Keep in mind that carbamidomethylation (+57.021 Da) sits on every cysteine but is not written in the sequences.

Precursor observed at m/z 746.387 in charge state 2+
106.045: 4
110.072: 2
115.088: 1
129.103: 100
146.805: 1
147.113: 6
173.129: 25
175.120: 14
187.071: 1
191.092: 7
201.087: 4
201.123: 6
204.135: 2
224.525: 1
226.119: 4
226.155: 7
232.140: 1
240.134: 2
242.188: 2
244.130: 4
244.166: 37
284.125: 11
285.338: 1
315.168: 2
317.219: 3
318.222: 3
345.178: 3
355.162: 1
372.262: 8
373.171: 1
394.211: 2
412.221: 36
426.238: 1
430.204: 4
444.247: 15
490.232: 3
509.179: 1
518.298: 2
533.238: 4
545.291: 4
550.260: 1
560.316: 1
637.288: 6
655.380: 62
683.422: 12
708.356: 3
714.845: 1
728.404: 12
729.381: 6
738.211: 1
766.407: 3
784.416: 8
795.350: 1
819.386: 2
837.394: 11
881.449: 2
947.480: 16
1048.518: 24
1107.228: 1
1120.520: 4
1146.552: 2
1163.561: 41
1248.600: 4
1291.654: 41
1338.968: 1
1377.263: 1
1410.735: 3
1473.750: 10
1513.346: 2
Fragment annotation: 147.113 y1 | 244.166 y2 | 372.262 y3 | 655.380 y6 | 784.416 y7 | 947.480 y8 | 1048.518 y9 | 1163.561 y10 | 1291.654 y11 | 201.123 b2 | 444.247 b4 | 545.291 b5 | 708.356 b6 | 837.394 b7 | 1120.520 b10 | 1248.600 b11 | 129.103 y1-H2O | 226.155 y2-H2O | 766.407 y7-H2O | 1146.552 y10-NH3 | 426.238 b4-H2O | 819.386 b7-H2O | 173.129 a2 | 187.071 internal-GE | 242.188 internal-LK | 244.130 internal-KD | 284.125 internal-EPG | 315.168 internal-GEK | 345.178 internal-KDT | 412.221 internal-PGEK
Top candidate: SLKDTYEPGEKPK, almost certain, 99%
PTMs: none; Theoretical neutral mass: 1490.7617 Da; Intensity explained: 79%; Bond coverage: 9 of 12; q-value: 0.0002; Protein's organism: Streptomyces rimosus; Neutral mass: 1490.759 Da; Order taken from the database: S1-L2, P8-E10

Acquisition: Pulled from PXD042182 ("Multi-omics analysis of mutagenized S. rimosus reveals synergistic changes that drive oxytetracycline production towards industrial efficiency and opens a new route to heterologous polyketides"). organism=Streptomyces rimosus subsp. rimosus. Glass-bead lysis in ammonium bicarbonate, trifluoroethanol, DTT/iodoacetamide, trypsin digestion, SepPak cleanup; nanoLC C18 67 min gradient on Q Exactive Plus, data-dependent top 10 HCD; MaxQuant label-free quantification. Conditions of this sample: material: cells. Proteolysis: trypsin. Fragment peaks have been charge-reduced to 1+ wherever their charge could be determined.